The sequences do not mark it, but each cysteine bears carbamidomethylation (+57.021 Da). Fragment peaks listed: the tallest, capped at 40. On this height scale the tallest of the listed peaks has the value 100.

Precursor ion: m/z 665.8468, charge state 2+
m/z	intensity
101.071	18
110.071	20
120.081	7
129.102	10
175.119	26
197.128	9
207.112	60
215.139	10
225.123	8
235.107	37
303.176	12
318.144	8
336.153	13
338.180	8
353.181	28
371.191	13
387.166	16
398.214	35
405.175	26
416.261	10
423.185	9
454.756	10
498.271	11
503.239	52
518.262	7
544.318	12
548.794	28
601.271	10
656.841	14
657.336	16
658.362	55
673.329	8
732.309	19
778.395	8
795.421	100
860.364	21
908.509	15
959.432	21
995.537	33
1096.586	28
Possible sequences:
#1 SFTSIHNQIQR (0.99)
Molecular formula: C57H91N19O18; Calculated mass: 1329.6789 Da; Cleavages seen: 9 of 10; Species: Nasonia vitripennis; Precursor neutral mass: 1329.679 Da; Stretches of unproven order: S1-F2
Peak assignments: imm Q at 101.071; imm H at 110.071; imm F at 120.081; y1 at 175.119; a2 at 207.112; b2 at 235.107; y2 at 303.176; b3-H2O at 318.144; b3 at 336.153; internal SIH at 338.180; y6(2+) at 398.214; b4-H2O at 405.175; y3 at 416.261; b4 at 423.185; y7(2+) at 454.756; y8(2+) at 498.271; b5-H2O at 518.262; y4 at 544.318; y9(2+) at 548.794; precursor-H2O(2+) at 656.841; precursor-NH3(2+) at 657.336; y5 at 658.362; b6 at 673.329; y6-NH3 at 778.395; y6 at 795.421; y7 at 908.509; y8 at 995.537; y9 at 1096.586
Probable second peptide in the scan: ELQVQNDPACR, 2+, precursor 665.32. Ions: b3 at 371.191; y4 at 503.239; y6 at 732.309; y7 at 860.364; y8 at 959.432

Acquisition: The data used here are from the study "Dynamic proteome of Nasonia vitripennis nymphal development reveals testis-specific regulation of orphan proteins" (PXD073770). The sample analysed here came from Nasonia vitripennis. The digestion used trypsin. Recorded on Q Exactive HF.